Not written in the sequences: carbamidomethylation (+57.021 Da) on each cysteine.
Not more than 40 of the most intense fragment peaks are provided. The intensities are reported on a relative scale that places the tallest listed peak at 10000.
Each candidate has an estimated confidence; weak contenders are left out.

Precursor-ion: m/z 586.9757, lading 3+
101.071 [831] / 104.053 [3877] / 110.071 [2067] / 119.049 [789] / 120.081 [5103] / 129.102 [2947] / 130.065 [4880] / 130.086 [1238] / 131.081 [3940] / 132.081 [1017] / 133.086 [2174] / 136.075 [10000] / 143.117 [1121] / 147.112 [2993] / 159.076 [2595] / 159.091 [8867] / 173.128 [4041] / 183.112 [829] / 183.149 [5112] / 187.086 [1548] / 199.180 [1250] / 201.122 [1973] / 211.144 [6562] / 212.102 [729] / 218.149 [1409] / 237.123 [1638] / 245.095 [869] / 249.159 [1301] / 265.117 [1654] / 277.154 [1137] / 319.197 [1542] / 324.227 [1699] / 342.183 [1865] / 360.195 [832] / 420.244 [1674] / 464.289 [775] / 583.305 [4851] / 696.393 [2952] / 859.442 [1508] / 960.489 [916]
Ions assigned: immonium Y at 136.075, immonium W at 159.091, internal PL at 211.144, internal PL-28 at 183.149, y5 at 583.305, a2 at 131.081, immonium M at 104.053, y1 at 147.112, y6 at 696.393, y1-18 at 129.102, b2 at 159.076, y2-17 at 201.122, internal MPL at 342.183, internal PLI at 324.227, y4 at 420.244, internal TY at 265.117, internal TY-28 at 237.123, y3 at 319.197, y7 at 859.442, y2 at 218.149, internal YL-28 at 249.159, y1-17 at 130.086, internal YL at 277.154, y8 at 960.489
Putative peptide: SAMPLIWTYLYTTAK (prob. 99%)
Modifications: none; Theoretical neutral mass: 1757.9062 Da; Precursor error: -0.5 ppm; Share of listed intensity explained: 72%; Bond coverage: 9 of 14; Source protein: Protein-serine/threonine kinase (DASC09_027980, A0AAV5QMT5); Position in protein: 333-347

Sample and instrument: Digestion of the proteins employed trypsin. Spectra were acquired on Q Exactive. The software merged each recognised isotope cluster into one peak at charge 1.